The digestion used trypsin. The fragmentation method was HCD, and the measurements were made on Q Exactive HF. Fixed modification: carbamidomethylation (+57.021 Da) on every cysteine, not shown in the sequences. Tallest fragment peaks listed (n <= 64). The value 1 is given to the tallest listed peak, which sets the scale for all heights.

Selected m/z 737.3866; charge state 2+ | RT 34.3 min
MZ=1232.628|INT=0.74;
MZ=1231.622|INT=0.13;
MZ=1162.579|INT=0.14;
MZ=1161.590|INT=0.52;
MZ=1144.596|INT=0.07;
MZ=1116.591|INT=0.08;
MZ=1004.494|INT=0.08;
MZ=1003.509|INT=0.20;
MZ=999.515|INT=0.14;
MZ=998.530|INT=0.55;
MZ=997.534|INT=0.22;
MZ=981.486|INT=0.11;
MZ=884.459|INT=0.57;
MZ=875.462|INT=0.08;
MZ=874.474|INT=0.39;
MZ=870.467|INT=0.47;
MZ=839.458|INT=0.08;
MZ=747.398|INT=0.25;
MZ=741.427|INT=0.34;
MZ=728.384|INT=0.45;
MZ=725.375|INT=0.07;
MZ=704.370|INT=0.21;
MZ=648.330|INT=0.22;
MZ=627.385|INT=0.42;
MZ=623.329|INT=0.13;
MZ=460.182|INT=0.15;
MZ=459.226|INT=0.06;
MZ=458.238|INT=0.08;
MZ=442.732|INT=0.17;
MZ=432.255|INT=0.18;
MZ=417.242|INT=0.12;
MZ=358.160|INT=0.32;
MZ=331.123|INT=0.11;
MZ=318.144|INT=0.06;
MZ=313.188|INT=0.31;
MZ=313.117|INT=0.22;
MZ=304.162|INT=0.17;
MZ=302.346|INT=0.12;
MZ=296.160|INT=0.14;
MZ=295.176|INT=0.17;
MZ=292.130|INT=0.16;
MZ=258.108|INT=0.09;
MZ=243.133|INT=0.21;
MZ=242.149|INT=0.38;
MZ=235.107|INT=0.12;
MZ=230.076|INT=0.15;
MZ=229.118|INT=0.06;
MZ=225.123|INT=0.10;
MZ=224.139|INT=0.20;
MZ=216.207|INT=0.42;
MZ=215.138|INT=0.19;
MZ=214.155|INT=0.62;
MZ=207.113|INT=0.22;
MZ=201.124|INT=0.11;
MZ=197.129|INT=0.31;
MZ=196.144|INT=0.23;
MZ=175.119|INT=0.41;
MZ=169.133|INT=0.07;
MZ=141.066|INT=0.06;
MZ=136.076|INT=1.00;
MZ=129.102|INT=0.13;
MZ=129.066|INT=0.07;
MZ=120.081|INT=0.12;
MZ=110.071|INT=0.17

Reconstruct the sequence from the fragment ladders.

Charge 2+ and m/z 737.3866 put the neutral mass of the precursor at 1472.759 Da.

y series (read from the C-terminus; start 19.018, water plus a proton):
y1 175.119: +156.101 = R
y2 304.162: +129.043 = E
y3 417.242: +113.080 = L/I
y5 627.385: +210.143 = tentatively L/I + P, order unknown
y6 741.427: +114.042 = N
y7 870.467: +129.040 = E
y8 998.530: +128.063 = Q
y9 1161.590: +163.060 = Y
y10 1232.628: +71.038 = A
Mass difference, last y ion to MH+: 241.14 = tentatively L/I + Q, order unknown

The b ions, taken from the N-terminus, build up from a proton (1.007):
b2 242.149: +241.142 = tentatively L/I + Q, order unknown
b3 313.188: +71.039 = A

These singly charged ions give only part of the sequence: <gap 241.142>AYQEN<gap 210.143>LER. L stands for leucine or isoleucine, which have the same mass.

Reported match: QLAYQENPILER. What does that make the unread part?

241.142: QL, 241.143 by calculation
210.143: PI, 210.137 by calculation
Whole peptide: calculated 1472.762 Da, measured 1472.759.

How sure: secure
Assignments: {"136.076": "Y immonium", "1232.628": "y10+", "214.155": "a2+", "998.530": "y8+", "1161.590": "y9+", "870.467": "y7+", "728.384": "precursor-H2O++", "627.385": "y5+", "175.119": "y1+", "242.149": "b2+", "741.427": "y6+", "313.188": "b3+", "207.113": "int AY-CO", "243.133": "int LE", "224.139": "b2-H2O+", "215.138": "int LE-CO", "304.162": "y2+", "295.176": "b3-H2O+", "292.130": "int YQ", "296.160": "b3-NH3+", "417.242": "y3+", "235.107": "int AY", "225.123": "b2-NH3+", "258.108": "int QE", "458.238": "b4-H2O+", "459.226": "b4-NH3+"}
Probably co-isolated: NDTFIHVTDLSGR, 2+, precursor 737.87. Ions: b2+ 230.076, b3+ 331.123, y4+ 432.255, y6+ 648.330, y7+ 747.398, y8+ 884.459